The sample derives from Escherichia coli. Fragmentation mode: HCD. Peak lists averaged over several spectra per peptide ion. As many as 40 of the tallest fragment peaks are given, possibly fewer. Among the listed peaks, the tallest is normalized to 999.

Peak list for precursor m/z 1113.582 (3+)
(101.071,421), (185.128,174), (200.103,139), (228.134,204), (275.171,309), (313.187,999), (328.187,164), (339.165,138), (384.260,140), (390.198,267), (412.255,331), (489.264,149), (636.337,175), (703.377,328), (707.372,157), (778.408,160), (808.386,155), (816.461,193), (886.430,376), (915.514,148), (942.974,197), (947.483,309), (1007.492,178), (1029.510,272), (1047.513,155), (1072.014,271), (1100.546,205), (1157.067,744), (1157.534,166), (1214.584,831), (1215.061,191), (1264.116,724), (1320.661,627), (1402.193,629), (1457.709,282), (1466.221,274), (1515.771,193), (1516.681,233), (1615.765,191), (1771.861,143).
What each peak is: y4-NH3++ = 228.134, y6-NH3++ = 313.187, b3 = 328.187, y18-NH3++ = 947.483
ID: DVLMEEIIANYHANTKDAEVVLVEGLVPTR (45%); ELSQGTYLGHITRHM[Oxidation]LGLFQGIPGARQWR (20%)